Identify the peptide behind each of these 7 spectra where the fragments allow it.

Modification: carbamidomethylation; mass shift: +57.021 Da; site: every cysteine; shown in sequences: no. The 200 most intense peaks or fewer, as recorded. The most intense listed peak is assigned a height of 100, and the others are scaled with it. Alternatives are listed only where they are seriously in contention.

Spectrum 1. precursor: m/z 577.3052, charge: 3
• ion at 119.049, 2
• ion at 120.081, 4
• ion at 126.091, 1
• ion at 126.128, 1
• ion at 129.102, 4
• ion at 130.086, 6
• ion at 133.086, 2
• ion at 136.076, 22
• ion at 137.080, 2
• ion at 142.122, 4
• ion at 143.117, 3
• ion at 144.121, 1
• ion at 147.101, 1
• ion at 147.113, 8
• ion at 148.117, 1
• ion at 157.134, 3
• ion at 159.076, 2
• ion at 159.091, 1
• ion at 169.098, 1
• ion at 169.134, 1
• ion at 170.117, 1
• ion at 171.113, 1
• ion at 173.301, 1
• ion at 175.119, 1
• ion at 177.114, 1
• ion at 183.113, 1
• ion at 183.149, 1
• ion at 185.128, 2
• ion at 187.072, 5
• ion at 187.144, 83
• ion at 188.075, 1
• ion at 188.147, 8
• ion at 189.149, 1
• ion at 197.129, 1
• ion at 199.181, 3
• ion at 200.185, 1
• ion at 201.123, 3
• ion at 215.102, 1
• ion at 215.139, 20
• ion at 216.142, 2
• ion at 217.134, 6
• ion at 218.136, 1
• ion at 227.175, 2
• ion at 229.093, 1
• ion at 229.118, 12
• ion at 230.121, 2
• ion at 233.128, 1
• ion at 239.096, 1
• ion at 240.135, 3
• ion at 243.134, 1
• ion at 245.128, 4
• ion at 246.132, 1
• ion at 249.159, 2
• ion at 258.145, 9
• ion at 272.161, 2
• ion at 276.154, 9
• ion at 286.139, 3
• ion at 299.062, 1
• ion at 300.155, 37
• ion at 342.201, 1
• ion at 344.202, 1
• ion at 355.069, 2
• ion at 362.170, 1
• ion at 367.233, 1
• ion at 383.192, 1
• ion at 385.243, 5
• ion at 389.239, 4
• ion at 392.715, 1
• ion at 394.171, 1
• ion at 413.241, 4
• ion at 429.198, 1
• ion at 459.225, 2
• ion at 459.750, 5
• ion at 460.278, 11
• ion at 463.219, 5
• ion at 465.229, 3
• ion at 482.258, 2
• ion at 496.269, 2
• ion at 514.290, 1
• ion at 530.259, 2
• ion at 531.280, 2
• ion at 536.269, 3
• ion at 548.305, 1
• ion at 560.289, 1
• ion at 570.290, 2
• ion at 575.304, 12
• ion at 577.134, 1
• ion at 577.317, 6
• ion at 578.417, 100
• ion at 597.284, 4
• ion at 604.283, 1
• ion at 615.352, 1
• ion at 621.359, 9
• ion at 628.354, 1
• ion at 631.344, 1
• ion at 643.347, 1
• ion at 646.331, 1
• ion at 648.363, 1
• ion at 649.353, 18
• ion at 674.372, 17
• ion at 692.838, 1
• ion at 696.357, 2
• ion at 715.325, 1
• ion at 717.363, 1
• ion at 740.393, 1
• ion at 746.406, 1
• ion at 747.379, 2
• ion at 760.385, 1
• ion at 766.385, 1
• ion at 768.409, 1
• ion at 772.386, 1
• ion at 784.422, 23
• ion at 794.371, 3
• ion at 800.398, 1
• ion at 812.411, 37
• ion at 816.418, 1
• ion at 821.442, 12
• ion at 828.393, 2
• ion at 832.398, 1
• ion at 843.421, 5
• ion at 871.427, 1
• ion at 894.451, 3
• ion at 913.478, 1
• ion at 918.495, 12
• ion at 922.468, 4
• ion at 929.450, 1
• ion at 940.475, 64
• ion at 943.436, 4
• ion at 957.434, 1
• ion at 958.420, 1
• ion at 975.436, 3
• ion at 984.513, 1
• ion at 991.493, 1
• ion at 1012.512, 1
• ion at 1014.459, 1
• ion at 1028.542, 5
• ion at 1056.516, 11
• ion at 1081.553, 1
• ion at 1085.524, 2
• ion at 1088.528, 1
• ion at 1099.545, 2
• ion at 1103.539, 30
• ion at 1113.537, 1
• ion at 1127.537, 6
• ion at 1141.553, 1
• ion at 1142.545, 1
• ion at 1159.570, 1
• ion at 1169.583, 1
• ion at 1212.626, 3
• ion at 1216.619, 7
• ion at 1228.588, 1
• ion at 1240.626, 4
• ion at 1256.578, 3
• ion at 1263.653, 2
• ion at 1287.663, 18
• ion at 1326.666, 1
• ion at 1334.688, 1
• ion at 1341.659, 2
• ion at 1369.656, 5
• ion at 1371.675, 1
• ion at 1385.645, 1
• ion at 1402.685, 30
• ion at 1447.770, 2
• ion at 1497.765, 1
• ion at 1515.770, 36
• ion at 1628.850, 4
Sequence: TLIDALYPFVDALEK and a sodium ion in place of a proton (+21.982 Da), position not fixed by the fragments, good
Organism: Sordaria macrospora
Neutral mass: 1728.894 Da
Fragment annotation: Imm-F at 120.081, y1-H2O at 129.102, y1-NH3 at 130.086, Imm-Y at 136.076, Imm-Y 13C at 137.080, y1 at 147.113, y1 13C at 148.117, int. AL-CO at 157.134, int. DA-CO at 159.076, int. AL at 185.128, int. DA at 187.072, a2 at 187.144, int. DA 13C at 188.075, a2 13C at 188.147, a2 13C2 at 189.149, b2-H2O at 197.129, int. LI-CO at 199.181, int. LI-CO 13C at 200.185, int. VD at 215.102, b2 at 215.139, b2 13C at 216.142, int. PF-CO at 217.134, int. PF-CO 13C at 218.136, int. LI at 227.175, int. LE at 243.134, int. PF at 245.128, int. PF 13C at 246.132, y2-H2O at 258.145, y2 at 276.154, int. VDA at 286.139, int. DAL at 300.155, int. FVD at 362.170, y3 at 389.239, int. DALE at 429.198, int. PFVD at 459.225, y8++ at 459.750, y4 at 460.278, b4 at 465.229, int. PFVDA at 530.259, b5 at 536.269, y5 at 575.304, a6 at 621.359, b6-H2O at 631.344, int. PFVDAL at 643.347, b6 at 649.353, y6 at 674.372, y12-H2O++ at 692.838, a7 at 784.422, b7 at 812.411, y7 at 821.442, y8 at 918.495, y9 at 1081.553, b12 at 1341.659, y12 at 1402.685, y13-H2O at 1497.765, y13 at 1515.770, y14 at 1628.850

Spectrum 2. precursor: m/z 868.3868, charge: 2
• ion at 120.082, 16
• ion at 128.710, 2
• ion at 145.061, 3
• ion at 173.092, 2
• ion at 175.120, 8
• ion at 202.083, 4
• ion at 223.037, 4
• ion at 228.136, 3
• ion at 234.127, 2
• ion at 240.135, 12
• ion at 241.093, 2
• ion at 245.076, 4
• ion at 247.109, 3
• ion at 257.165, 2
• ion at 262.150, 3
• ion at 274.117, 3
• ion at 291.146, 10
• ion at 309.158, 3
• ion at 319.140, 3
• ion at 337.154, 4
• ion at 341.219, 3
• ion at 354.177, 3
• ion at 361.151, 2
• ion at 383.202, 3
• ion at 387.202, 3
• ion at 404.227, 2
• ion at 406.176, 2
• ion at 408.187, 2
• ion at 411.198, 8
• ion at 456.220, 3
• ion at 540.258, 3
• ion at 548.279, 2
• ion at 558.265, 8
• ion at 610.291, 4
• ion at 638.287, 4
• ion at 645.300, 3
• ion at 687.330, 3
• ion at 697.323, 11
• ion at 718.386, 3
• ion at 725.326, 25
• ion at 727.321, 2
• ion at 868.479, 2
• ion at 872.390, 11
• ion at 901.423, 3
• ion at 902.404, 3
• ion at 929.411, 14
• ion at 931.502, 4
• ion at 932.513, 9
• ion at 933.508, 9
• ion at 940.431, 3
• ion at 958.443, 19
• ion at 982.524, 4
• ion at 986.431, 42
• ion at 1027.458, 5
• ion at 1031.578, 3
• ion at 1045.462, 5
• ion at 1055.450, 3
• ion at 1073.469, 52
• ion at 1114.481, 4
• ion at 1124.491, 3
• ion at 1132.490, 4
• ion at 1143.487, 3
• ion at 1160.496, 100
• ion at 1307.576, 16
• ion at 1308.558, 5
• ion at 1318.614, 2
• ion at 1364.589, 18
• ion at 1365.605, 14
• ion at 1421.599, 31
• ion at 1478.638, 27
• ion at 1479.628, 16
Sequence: GSLGGGFSSGGFS[Formyl]GGSFSR, tentative; or GSLGGGFSSGGFSGGS[Formyl]FSR, speculative
Same sequence; the site is what is uncertain.
Organism: Homo sapiens
Neutral mass: 1734.759 Da
Fragment annotation under the best match: Imm-F at 120.082, b2 at 145.061, y1 at 175.120, int. SGG at 202.083, int. LGG at 228.136, b3-H2O at 240.135, y2 at 262.150, int. GGGF at 319.140, b5-H2O at 354.177, b6-H2O at 411.198, b7-H2O at 558.265, y6 at 610.291, b8-H2O at 645.300, y7 at 725.326, y8 at 872.390, y9 at 929.411, y10 at 986.431, y11-H2O at 1055.450, y11 at 1073.469, y12-NH3 at 1143.487, y12 at 1160.496, y13 at 1307.576, y14 at 1364.589, y15 at 1421.599, y16 at 1478.638, y16 13C at 1479.628

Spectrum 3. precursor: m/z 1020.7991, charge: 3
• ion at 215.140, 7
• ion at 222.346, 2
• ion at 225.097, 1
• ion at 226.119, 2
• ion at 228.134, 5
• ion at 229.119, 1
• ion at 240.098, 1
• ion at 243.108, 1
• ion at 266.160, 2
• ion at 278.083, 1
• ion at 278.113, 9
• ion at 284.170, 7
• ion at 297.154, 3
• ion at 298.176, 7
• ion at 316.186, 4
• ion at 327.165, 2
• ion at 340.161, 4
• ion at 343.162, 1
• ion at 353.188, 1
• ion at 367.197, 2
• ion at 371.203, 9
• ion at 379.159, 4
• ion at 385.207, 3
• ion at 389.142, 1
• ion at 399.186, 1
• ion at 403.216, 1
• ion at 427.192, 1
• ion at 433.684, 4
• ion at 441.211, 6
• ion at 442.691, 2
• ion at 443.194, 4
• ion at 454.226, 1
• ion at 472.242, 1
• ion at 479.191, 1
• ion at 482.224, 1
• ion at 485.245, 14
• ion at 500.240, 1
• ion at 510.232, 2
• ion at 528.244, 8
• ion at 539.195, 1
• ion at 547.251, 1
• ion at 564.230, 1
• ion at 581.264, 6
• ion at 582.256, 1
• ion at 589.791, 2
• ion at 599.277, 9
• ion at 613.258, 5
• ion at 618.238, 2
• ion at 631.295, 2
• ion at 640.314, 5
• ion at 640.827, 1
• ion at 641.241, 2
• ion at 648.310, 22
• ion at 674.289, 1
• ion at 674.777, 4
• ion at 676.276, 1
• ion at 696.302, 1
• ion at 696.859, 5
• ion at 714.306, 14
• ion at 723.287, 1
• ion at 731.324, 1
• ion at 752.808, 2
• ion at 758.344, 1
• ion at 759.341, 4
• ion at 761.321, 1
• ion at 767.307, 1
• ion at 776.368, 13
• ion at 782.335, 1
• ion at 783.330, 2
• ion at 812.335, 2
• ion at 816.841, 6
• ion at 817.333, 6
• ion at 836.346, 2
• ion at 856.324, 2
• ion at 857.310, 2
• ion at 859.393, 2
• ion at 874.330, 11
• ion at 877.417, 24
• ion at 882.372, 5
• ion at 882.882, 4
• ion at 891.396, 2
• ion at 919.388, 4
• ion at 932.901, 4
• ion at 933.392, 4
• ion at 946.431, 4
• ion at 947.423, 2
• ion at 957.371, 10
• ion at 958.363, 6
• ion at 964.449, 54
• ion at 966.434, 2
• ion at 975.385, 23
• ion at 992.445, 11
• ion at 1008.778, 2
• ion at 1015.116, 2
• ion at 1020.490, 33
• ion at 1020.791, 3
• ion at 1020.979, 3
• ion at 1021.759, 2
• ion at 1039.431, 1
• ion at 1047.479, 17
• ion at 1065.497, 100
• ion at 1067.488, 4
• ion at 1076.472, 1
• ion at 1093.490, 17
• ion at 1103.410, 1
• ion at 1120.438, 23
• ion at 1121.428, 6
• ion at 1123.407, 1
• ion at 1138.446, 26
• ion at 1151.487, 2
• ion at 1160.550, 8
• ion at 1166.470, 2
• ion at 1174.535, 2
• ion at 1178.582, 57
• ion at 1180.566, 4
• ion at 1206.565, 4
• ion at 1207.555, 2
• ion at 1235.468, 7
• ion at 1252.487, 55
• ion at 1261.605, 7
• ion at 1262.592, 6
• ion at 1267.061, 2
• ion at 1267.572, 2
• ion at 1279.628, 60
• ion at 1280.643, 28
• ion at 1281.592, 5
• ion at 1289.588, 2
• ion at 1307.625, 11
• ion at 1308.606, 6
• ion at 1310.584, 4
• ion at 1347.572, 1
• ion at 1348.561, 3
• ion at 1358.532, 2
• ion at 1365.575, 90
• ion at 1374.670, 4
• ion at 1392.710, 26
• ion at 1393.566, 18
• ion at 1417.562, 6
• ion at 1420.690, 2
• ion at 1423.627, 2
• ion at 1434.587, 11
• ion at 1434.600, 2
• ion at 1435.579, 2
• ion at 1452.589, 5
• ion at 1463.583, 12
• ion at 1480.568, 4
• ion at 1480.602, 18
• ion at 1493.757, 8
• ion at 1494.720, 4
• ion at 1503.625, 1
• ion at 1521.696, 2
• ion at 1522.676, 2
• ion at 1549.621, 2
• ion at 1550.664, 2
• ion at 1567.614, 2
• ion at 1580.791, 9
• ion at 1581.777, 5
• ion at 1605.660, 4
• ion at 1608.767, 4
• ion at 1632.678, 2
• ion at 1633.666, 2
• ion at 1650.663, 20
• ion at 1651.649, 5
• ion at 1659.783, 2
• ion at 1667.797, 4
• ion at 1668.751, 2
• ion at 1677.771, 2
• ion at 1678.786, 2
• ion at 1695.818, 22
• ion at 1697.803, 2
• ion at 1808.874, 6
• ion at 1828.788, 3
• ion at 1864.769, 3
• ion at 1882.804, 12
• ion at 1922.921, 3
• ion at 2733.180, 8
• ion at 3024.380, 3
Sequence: TPQNSADCTYNLS[Formyl]STLTLTSTQYNSHK, tentative; or TPQNSADCTYNLSS[Formyl]TLTLTSTQYNSHK, speculative; or PTQNSADCTYNLS[Formyl]STLTLTSTQYNSHK, speculative
Neutral mass: 3059.375 Da
Fragment annotation under the best match: int. TL at 215.140, int. SH at 225.097, int. PQ at 226.119, int. NL at 228.134, int. LS[Formyl] at 229.119, int. QN at 243.108, y2-H2O at 266.160, int. YN at 278.113, y2 at 284.170, int. TLT-H2O at 298.176, int. TLT at 316.186, b3 at 327.165, int. PQN at 340.161, int. NLS[Formyl] at 343.162, y3-H2O at 353.188, y3 at 371.203, int. TYN at 379.159, int. STLT at 403.216, int. PQNS at 427.192, b4 at 441.211, y4 at 485.245, b5-H2O at 510.232, b5 at 528.244, int. CTYN at 539.195, b6-H2O at 581.264, b6-NH3 at 582.256, y10++ at 589.791, b6 at 599.277, int. PQNSAD at 613.258, y11++ at 640.314, y5 at 648.310, b7-H2O at 696.302, y12++ at 696.859, b7 at 714.306, y6-NH3 at 759.341, y6 at 776.368, b8-H2O at 856.324, b8-NH3 at 857.310, b8 at 874.330, y7 at 877.417, y8-H2O at 946.431, y8-NH3 at 947.423, b9-H2O at 957.371, b9-NH3 at 958.363, y8 at 964.449, b9 at 975.385, p-NH3+++ at 1015.116, y9-H2O at 1047.479, y9 at 1065.497, b10-H2O at 1120.438, b10-NH3 at 1121.428, b10 at 1138.446, y10 at 1178.582, b11-NH3 at 1235.468, b11 at 1252.487, y11-H2O at 1261.605, y11-NH3 at 1262.592, y11 at 1279.628, y23++ at 1310.584, b12-H2O at 1347.572, b12-NH3 at 1348.561, b12 at 1365.575, y12 at 1392.710, b13-NH3 at 1463.583, b13 at 1480.602, y13 at 1493.757, b14-H2O at 1549.621, b14 at 1567.614, y14 at 1580.791, b15-H2O at 1650.663, y15 at 1695.818, b17 at 1882.804, y17 at 1922.921

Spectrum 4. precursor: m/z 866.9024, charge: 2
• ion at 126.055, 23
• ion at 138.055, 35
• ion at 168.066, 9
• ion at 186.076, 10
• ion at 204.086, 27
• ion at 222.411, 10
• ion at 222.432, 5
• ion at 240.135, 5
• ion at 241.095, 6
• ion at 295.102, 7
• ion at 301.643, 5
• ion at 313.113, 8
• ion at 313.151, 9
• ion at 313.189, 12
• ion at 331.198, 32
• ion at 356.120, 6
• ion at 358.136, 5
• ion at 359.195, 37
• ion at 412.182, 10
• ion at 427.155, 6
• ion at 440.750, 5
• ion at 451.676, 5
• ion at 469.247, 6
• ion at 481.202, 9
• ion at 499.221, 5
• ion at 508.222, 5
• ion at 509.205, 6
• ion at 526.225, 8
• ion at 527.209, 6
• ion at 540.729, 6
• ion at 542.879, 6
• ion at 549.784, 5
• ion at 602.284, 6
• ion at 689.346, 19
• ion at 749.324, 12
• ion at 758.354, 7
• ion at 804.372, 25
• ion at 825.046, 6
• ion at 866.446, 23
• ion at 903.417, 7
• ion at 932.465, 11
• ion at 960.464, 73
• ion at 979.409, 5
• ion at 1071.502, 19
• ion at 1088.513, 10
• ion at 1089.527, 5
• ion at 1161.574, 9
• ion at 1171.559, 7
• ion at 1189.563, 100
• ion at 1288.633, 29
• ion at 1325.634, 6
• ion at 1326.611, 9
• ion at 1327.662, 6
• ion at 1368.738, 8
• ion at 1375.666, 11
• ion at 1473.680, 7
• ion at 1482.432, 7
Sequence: ADGNSVTQGVDTTQPS[Formyl]K, tentative; or ADGNSVTQGVDT[Formyl]TQPSK, speculative; or ADGNSVTQGVDTT[Formyl]QPSK, speculative
Same sequence; the site is what is uncertain.
Neutral mass: 1731.790 Da
Fragment annotation under the best match: b4 at 358.136, y3 at 359.195, b5-H2O at 427.155, y4-H2O at 469.247, b6-H2O at 526.225, b6-NH3 at 527.209, y6 at 689.346, y7 at 804.372, y9 at 960.464, y10-NH3 at 1071.502, y10 at 1088.513, y11-H2O at 1171.559, y11 at 1189.563, y12 at 1288.633, y13 at 1375.666

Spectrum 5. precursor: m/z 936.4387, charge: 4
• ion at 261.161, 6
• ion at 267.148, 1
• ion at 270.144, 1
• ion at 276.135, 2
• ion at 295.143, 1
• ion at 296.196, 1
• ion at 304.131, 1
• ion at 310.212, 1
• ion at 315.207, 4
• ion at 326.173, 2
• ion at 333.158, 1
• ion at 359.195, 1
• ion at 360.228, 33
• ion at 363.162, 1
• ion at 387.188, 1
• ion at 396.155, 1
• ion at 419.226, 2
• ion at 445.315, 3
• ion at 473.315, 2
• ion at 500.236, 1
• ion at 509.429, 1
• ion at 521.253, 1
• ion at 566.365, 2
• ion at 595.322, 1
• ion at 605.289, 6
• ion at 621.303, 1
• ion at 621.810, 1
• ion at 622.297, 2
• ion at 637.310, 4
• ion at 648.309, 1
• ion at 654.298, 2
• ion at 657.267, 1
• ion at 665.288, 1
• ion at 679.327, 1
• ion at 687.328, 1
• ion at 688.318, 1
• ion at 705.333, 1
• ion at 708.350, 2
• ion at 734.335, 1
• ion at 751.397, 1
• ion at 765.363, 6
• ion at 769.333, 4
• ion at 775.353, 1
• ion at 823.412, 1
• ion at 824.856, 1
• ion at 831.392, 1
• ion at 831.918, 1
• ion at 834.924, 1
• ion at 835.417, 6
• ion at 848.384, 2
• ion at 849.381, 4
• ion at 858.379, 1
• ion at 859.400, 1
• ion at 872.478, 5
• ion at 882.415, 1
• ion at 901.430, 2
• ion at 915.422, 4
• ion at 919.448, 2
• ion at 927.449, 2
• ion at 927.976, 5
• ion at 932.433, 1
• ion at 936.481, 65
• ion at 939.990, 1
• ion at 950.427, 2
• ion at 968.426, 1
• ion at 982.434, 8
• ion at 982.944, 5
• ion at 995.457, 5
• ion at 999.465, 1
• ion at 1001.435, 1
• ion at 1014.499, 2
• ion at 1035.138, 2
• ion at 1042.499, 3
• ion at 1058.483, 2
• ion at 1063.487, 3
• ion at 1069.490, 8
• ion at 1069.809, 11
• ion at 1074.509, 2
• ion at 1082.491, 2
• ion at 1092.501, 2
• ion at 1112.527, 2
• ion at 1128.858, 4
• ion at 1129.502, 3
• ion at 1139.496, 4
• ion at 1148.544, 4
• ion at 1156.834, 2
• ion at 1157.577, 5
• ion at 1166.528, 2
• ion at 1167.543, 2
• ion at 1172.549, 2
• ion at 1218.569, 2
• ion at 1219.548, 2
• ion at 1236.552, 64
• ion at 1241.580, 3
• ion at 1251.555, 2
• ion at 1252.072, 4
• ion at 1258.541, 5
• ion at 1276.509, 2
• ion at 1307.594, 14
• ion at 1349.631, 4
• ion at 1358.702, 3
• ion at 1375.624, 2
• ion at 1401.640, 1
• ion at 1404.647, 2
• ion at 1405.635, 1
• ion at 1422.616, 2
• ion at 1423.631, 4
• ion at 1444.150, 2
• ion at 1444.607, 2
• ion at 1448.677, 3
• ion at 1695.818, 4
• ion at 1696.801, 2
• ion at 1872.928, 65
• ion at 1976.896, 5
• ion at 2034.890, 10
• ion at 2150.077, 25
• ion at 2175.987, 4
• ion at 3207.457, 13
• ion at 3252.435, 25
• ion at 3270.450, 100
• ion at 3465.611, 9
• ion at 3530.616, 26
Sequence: VIFLPATNHTM[Oxidation]PTQAQFNASLDAPGSFNEGEGSGAK plus a sodium ion in place of a proton (+21.982 Da), site not determined, good
Organism: Sordaria macrospora
Neutral mass: 3741.726 Da
Fragment annotation: int. IF at 261.161, int. PAT at 270.144, int. QF at 276.135, int. FNA at 333.158, b3 at 360.228, y5 at 419.226, b4 at 473.315, int. PATNH at 521.253, y7 at 605.289, int. PATNHT at 622.297, y14++ at 654.298, y8 at 734.335, y9 at 848.384, y18-H2O++ at 849.381, y18++ at 858.379, y10 at 995.457, b18++ at 1014.499, y31+++ at 1058.483, y11 at 1082.491, y12 at 1139.496, b22++ at 1218.569, y13-NH3 at 1219.548, y13 at 1236.552, y25++ at 1251.555, y14 at 1307.594, y27++ at 1375.624, y28++ at 1444.150, y15 at 1444.607, y20 at 1976.896, y22 at 2175.987, y32-H2O at 3252.435, y32 at 3270.450, y34 at 3530.616

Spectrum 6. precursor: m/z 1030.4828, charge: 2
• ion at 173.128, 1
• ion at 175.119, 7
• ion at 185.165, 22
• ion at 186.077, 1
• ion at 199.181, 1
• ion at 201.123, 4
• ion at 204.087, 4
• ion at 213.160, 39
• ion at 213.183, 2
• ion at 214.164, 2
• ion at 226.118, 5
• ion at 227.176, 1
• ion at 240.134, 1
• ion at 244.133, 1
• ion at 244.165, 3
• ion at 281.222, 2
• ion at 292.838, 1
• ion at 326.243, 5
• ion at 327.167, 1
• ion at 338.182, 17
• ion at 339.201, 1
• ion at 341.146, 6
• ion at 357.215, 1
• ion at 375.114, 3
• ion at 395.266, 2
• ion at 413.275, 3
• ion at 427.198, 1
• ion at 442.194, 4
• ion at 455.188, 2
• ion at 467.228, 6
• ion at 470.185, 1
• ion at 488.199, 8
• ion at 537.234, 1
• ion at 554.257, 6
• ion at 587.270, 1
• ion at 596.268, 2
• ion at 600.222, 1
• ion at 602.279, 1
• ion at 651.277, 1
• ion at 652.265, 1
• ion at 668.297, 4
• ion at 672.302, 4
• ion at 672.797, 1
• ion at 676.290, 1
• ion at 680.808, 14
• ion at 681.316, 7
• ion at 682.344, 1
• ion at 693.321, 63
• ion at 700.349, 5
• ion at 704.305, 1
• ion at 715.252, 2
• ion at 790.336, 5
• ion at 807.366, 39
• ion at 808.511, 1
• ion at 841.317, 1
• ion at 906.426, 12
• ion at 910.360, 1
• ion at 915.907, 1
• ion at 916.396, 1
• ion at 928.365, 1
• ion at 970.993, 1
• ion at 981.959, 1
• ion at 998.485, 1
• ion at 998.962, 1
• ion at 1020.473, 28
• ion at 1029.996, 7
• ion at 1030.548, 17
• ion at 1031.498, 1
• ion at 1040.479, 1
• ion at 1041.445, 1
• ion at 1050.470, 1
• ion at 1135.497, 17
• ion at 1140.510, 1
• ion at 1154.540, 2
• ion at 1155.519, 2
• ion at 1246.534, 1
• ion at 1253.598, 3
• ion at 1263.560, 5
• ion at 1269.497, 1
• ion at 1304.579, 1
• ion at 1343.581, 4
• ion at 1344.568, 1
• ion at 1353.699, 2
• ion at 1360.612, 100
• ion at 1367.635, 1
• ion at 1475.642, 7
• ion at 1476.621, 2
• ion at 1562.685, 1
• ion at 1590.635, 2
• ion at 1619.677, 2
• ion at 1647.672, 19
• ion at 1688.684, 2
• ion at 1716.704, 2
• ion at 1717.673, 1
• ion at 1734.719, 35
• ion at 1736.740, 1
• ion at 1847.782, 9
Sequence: VLISGS[Formyl]DPQDNVNPEEYR, fair
Neutral mass: 2058.951 Da
Fragment annotation: int. IS-CO at 173.128, y1 at 175.119, a2 at 185.165, int. LI-CO at 199.181, int. IS at 201.123, b2 at 213.160, b2 13C at 214.164, int. PQ at 226.118, int. LI at 227.176, b3 at 326.243, y2 at 338.182, int. DPQ at 341.146, int. SGS[Formyl]D at 375.114, b4-H2O at 395.266, b4 at 413.275, int. PQDN at 455.188, y3 at 467.228, int. NPEE at 470.185, int. PQDNV at 554.257, y4 at 596.268, int. PQDNVN at 668.297, y11-NH3++ at 672.302, y5-NH3 at 676.290, y11++ at 680.808, y11++ 13C at 681.316, b7-H2O at 682.344, y5 at 693.321, b7 at 700.349, y6-NH3 at 790.336, y6 at 807.366, y7 at 906.426, y8 at 1020.473, b10 at 1040.479, y9 at 1135.497, b11 at 1154.540, y10-NH3 at 1246.534, b12 at 1253.598, y10 at 1263.560, y11-NH3 at 1343.581, y11 at 1360.612, b13 at 1367.635, y12 at 1475.642, y14 at 1647.672, y15-H2O at 1716.704, y15-NH3 at 1717.673, y15 at 1734.719, y16 at 1847.782

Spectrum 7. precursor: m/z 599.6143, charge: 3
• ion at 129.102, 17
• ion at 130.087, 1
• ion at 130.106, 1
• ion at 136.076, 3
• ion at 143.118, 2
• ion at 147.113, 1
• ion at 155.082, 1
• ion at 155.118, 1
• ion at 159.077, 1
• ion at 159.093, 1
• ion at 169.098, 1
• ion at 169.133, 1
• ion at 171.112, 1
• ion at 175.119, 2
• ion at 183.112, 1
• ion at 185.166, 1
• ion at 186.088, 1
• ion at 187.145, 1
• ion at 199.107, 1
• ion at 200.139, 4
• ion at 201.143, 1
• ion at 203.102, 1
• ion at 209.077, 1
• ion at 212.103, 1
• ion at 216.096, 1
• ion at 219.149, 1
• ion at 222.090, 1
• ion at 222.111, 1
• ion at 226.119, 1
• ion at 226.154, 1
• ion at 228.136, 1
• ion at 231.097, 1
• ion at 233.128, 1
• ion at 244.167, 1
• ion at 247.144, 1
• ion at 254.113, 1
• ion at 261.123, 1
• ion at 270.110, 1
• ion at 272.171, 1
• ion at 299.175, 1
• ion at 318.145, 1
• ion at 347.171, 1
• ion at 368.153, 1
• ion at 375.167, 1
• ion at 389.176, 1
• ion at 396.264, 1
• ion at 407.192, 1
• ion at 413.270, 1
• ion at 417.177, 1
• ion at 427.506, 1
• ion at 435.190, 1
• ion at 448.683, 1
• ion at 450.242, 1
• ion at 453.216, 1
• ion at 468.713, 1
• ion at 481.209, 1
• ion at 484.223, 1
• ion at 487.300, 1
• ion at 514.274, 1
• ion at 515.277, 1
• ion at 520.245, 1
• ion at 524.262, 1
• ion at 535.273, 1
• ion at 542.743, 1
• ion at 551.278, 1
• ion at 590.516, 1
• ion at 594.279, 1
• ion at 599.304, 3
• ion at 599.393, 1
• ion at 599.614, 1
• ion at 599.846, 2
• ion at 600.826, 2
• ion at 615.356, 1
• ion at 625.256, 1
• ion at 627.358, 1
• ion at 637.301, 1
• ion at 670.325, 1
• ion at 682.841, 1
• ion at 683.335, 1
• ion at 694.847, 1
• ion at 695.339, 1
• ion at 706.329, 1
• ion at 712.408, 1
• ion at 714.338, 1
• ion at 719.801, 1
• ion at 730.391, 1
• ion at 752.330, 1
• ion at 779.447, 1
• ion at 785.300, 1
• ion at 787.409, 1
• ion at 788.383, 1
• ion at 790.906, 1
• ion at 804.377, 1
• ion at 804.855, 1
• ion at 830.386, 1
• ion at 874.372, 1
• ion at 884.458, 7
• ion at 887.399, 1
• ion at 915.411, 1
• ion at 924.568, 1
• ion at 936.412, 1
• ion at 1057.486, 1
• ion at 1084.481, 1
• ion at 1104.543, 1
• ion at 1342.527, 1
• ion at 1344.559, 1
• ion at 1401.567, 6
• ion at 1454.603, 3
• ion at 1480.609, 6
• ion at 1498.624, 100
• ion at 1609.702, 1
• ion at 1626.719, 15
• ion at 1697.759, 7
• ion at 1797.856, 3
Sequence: VAKPGGYVECYTTSSR and a sodium ion in place of a proton (+21.982 Da), position not fixed by the fragments, tentative
Neutral mass: 1795.821 Da
Fragment annotation: Imm-Y at 136.076, a2 at 143.118, int. PG at 155.082, b2 at 171.112, y1 at 175.119, int. AK at 200.139, int. AK 13C at 201.143, int. TT at 203.102, int. PGG at 212.103, int. KP at 226.154, b6-NH3++ at 247.144, int. PGGY at 375.167, b4 at 396.264, y5 at 551.278, p+++ at 599.614, int. PGGYVE[Cation:Na] at 625.256, y6 at 714.338, y14-H2O++ at 804.855, y7 at 874.372, y11 at 1344.559, y12 at 1401.567, y13-H2O at 1480.609, y13 at 1498.624, y14-NH3 at 1609.702, y14 at 1626.719, y15 at 1697.759

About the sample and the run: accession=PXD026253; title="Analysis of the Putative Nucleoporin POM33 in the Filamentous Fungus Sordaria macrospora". The sample was sourced from Sordaria macrospora. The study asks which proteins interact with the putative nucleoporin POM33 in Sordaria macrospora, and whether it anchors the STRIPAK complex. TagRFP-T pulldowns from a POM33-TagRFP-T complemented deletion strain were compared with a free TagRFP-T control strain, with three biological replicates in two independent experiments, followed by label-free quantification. The sample was digested using trypsin. The peptides were measured on Q Exactive HF. Where isotope peaks gave a fragment's charge, it was converted to its singly charged m/z.